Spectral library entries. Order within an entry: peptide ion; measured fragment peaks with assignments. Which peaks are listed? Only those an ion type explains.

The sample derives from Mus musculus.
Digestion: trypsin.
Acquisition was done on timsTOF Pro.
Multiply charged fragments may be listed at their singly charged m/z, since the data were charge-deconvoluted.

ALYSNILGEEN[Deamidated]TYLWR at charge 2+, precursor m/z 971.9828
417.21 6 [b4-H2O]
435.22 22 [b4]
531.26 6 [b5-H2O]
549.26 20 [b5]
619.33 9 [y4-H2O]
634.35 16 [a6]
645.33 26 [b6-NH3]
662.35 25 [b6]
738.39 62 [y5]
775.43 11 [b7]
853.42 22 [y6]
879.92 6 [y14(2+)]
961.50 9 [b9]
963.47 9 [p-NH3(2+)]
982.46 25 [y7]
1111.50 11 [y8]
1151.50 6 [y9-NH3]
1168.52 100 [y9]
1281.61 68 [y10]
Estimated confidence: almost certain

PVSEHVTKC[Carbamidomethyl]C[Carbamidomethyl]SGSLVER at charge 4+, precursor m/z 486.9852
399.19 24 [y10(3+)]
403.23 82 [y3]
477.20 15 [b13(3+)]
516.31 50 [y4]
522.26 66 [a5]
550.26 34 [b5]
603.35 83 [y5]
648.80 39 [y11(2+)]
649.32 43 [b6]
660.37 100 [y6]
698.34 25 [y12(2+)]
747.40 59 [y7]
907.43 81 [y8]
1038.51 4 [b9]
1067.46 26 [y9]
1195.56 4 [y10]
1279.57 7 [y11-NH3]
1395.68 2 [y12]
Estimated confidence: almost certain

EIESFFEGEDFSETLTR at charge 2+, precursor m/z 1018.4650
441.20 48 [b4-H2O]
459.21 36 [b4]
490.30 42 [y4]
588.26 34 [b5-H2O]
606.27 20 [b5]
706.37 67 [y6]
753.34 30 [b6]
823.88 27 [y14-H2O(2+)]
882.38 24 [b7]
897.40 41 [y15(2+)]
968.46 18 [y8]
1009.95 52 [p-NH3(2+)]
1154.54 100 [y10]
1283.58 56 [y11]
Estimated confidence: almost certain

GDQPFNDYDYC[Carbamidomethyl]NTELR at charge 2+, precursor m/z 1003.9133
380.16 6 [b4-H2O]
398.16 20 [b4]
474.20 40 [int PFND]
518.30 8 [y4]
527.23 6 [b5-H2O]
632.33 10 [y5]
723.28 17 [y11-NH3(2+)]
756.29 13 [b7-H2O]
757.28 23 [b7-NH3]
774.31 10 [b7]
792.36 47 [y6]
845.34 33 [y13-NH3(2+)]
917.89 30 [y14(2+)]
955.42 14 [y7]
994.91 26 [p-H2O(2+)]
1233.51 8 [y9]
1348.55 24 [y10]
1375.50 11 [b11]
1591.66 6 [y12-H2O]
1706.70 100 [y13]
Estimated confidence: almost certain